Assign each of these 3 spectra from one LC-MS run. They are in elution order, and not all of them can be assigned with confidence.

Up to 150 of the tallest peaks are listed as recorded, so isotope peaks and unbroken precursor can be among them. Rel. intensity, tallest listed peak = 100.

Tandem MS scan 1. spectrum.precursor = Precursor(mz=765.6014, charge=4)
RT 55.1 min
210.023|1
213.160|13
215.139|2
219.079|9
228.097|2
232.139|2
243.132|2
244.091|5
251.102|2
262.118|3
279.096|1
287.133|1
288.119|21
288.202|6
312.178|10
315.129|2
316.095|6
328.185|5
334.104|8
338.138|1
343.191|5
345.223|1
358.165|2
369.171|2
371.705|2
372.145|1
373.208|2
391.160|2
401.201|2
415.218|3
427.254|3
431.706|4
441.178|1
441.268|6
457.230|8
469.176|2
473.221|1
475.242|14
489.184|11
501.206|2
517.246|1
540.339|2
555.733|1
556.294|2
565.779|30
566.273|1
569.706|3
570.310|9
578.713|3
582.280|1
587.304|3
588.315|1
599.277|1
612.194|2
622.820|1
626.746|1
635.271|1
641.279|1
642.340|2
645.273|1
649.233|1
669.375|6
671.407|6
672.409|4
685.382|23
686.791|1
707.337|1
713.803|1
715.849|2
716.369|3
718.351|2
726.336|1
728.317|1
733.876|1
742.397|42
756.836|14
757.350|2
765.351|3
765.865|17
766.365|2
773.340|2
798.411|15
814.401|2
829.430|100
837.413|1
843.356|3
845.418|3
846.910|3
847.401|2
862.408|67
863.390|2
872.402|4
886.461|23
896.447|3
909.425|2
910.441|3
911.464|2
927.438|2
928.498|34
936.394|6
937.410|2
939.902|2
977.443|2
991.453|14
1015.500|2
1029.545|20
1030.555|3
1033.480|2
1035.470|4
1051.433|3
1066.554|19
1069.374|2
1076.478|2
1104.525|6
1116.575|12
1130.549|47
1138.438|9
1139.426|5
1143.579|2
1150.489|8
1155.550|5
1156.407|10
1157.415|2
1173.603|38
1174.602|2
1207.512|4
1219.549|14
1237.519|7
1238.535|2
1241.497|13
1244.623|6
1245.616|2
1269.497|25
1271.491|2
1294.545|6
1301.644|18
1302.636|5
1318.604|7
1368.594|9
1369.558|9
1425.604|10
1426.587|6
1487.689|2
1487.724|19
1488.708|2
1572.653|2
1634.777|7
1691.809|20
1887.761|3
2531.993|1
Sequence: MSDYDDGRESLVGFGEGAGSTVSGPIYHR
Certainty: 0.99
Not ruled out: none in contention
Modified residues: none
Chemical formula: C130H195N37O47S
Calculated monoisotopic mass: 3058.3727 Da
Intensity explained: 50%
Residues whose order the peaks leave open: M1-S2, Y4-D5, D6-R8, H28-R29
Ions assigned:
829.430 y7
742.397 y6
1173.603 y11
928.498 y8
1269.497 b11
685.382 y5
1029.545 y9
1691.809 y17
1487.724 y15
1301.644 y13
475.242 y3
213.160 LV internal
1116.575 y10
1156.407 b10
312.178 y2
1425.604 b13
1368.594 b12
570.310 y4-H2O
219.079 b2
457.230 y3-H2O
1150.489 b23-H2O^2+
334.104 b3
1634.777 y16
1244.623 y12
316.095 b3-H2O
1302.636 y13 iso1
343.191 y5^2+
244.091 GEG internal
578.713 b10^2+
1030.555 y9 iso1
415.218 y7^2+
587.304 y11^2+
569.706 b10-H2O^2+
262.118 GFG internal
1174.602 y11 iso1
715.849 y14^2+
1245.616 y12 iso1
391.160 GFGE internal
642.340 y13-H2O^2+
909.425 y26^3+
911.464 y8-NH3
1069.374 b9
251.102 DY-CO internal
371.705 y6^2+
1572.653 b14
315.129 GEGA internal
612.194 b5
1157.415 b10 iso1
837.413 y17-H2O^2+
707.337 y21^3+
626.746 b11-NH3^2+
588.315 y4
279.096 DY internal
622.820 y12^2+

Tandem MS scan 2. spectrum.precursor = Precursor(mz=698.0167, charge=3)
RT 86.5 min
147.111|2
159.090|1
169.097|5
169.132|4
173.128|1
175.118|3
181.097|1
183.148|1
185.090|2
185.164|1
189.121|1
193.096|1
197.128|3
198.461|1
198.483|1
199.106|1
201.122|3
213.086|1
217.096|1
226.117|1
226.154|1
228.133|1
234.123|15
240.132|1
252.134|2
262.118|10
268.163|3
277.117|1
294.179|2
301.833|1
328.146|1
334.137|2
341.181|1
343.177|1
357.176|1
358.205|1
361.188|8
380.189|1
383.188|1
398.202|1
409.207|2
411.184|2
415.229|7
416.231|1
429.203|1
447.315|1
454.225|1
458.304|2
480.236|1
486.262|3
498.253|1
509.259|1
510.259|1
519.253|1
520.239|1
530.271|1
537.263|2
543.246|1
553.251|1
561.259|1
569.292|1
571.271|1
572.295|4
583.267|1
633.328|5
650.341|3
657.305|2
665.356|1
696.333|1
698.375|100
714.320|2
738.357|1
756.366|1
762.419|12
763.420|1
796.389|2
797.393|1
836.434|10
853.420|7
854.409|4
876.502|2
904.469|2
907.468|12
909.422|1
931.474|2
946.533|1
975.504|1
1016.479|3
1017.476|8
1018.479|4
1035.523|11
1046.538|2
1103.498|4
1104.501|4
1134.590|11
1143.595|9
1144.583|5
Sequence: ADFLNTTIISYGYFAGPNK
Certainty: 0.99
Not ruled out: none in contention
Modified residues: none
Chemical formula: C98H142N22O29
Calculated monoisotopic mass: 2091.0313 Da
Intensity explained: 13%
Residues whose order the peaks leave open: A1-F3, L4-N5, P17-N18
Ions assigned:
415.229 y4
853.420 y8
633.328 y6
1104.501 y10 iso1
1103.498 y10
486.262 y5
1016.479 y9
796.389 y7
147.111 y1
334.137 b3
358.205 y3
398.202 y4-NH3
543.246 b5-H2O
665.356 y12^2+
561.259 b5
797.393 y7 iso1
341.181 y3-NH3
429.203 b4-H2O
416.231 y4 iso1

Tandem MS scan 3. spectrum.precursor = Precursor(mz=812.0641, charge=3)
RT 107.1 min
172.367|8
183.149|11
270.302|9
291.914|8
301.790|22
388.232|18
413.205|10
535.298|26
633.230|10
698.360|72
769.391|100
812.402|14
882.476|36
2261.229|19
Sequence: AEGTM[+15.9949]IYLPISDGGMLAYFGGVR
Certainty: 0.35
Not ruled out: AEGTMIYLPISDGGM[+15.9949]LAYFGGVR [0.25]
These differ only in where the modification sits.
Ions assigned (best match):
769.391 y7
698.360 y6
882.476 y8
535.298 y5
388.232 y4
413.205 PISD internal

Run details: The material is from Sordaria macrospora. Recorded for this sample: strain: R19027 (wild type); genotype: wild type; genome: PRJNA391581; material: mycelium; time: 7 days; medium: BMM liquid medium; method: trypsin digestion, pH 8. Proteins were subjected to digestion with trypsin.